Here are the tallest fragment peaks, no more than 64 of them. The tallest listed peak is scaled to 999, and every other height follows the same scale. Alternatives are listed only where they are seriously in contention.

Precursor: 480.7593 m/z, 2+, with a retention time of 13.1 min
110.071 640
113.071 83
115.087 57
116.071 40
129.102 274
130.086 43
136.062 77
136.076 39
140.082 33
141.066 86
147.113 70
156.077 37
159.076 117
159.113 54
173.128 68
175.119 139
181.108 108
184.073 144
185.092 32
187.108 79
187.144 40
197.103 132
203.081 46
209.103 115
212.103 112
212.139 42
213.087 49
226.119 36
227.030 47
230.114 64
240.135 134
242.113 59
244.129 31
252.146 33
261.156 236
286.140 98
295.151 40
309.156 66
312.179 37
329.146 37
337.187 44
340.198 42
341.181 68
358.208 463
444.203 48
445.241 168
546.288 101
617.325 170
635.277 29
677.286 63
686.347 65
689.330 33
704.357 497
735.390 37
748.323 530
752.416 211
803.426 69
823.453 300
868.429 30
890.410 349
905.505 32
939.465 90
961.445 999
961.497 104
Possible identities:
1. HANNIVHR: 0.95
PTMs: none | Calculated mass: 959.5049 Da | Intensity explained: 20% | Backbone bonds with an ion: 4 of 7 | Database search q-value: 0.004 | Neutral mass: 959.504 Da
Matched peaks:
| m/z | ion |
|---|---|
| 110.071 | immonium H |
| 175.119 | y1 |
| 181.108 | a2 |
| 209.103 | b2 |
| 295.151 | a3 |
| 312.179 | y2 |
| 735.390 | y6-NH3 |
| 752.416 | y6 |
| 823.453 | y7 |
Probable co-eluting peptide: GTVSATSPNK (2+, m/z 481.25): y1 147.113, b2 159.076, y2 261.156, y3 358.208, y4 445.241, y5 546.288, y6 617.325, y7 704.357, y8 803.426

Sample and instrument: Source organism: Homo sapiens. Experimental condition: material: lung tumor tissue; clinical group: non-small cell lung carcinoma; extract: MHC class I immunoprecipitation (W6/32), eluted peptides. The peptides under study were measured in the absence of a protease digestion step. Acquired on orbitrap.